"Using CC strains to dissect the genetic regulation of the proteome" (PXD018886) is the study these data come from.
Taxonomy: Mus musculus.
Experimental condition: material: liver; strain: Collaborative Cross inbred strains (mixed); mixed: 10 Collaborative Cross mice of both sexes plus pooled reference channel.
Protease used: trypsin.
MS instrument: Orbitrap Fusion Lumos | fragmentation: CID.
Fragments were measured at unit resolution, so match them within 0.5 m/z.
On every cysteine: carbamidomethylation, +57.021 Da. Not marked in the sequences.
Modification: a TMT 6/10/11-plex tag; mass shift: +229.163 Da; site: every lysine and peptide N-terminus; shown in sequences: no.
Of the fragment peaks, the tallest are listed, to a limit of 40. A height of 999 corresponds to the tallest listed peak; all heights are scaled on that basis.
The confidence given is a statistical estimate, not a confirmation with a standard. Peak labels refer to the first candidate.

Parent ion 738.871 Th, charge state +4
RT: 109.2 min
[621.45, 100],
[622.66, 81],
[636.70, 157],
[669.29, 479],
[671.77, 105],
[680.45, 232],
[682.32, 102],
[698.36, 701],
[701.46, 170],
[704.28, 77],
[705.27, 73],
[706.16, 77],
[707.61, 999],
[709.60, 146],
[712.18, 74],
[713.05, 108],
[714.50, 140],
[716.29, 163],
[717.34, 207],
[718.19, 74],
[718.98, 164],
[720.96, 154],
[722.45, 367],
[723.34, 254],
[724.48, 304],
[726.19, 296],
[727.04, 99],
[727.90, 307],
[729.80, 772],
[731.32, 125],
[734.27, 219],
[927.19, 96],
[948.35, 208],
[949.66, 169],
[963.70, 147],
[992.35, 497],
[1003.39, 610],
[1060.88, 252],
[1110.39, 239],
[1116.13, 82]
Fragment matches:
734.27: y6
1003.39: y17²⁺
669.29: y17³⁺
712.18: y18³⁺
1116.13: y19²⁺
722.45: b4
948.35: b6
963.70: b14²⁺
992.35: b15²⁺
1060.88: b16²⁺
707.61: b16³⁺
1110.39: b17²⁺
716.29: y6-H2O
704.28: b4-H2O
717.34: y6-NH3 or b10²⁺
Proposed peptide: PMYTPEPDICHELLGHVPLFSDR
Probability: 0.90
PTMs: only the fixed ones; Cleavages seen: 7 of 22; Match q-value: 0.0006; Taxon: Mus musculus; Precursor neutral mass: 2951.455 Da; Order not fixed by the main ion series: P1-T4, P7-L14, P18-R23